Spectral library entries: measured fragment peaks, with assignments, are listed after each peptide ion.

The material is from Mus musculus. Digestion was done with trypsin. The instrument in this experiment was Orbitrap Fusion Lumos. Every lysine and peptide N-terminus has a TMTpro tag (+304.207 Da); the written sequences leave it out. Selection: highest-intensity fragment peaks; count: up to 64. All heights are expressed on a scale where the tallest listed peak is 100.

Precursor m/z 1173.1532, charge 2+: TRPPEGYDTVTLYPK
121.5925 <4> 149.2033 <6> 149.2216 <8> 149.2305 <5>
161.0493 <5> 162.3148 <5> 165.5173 <4> 170.6884 <4>
174.7742 <5> 175.8876 <6> 189.4238 <5> 230.1702 <12>
253.3611 <6> 291.8457 <5> 305.2143 <7>(whole tag) 451.3198 <16>(y1)
480.7528 <5> 520.3395 <8> 548.3726 <100>(y2) 552.2372 <6>
562.3604 <9>(b2) 579.6323 <5> 611.3141 <8> 705.8314 <5>
710.8693 <7>(b10++) 711.4352 <16>(y3) 739.8901 <7> 818.4388 <15>
857.5103 <7>(a5) 885.5123 <8>(b5) 907.7541 <6> 927.0626 <7>
960.6898 <7> 1081.9221 <6> 1151.6407 <8> 1164.6368 <7>(prec-NH3++)
1203.2986 <6> 1220.6208 <48>(b8) 1503.7733 <9>(b11-H2O) 1521.7839 <15>(b11)
1606.8667 <8>(a12) 1617.8640 <7> 1634.8777 <7>(b12) 1635.8738 <14>
1769.9358 <11>(a13) 1770.9424 <36> 1797.9446 <9>(b13) 1798.9325 <35>
1913.9939 <8>
Conf.: high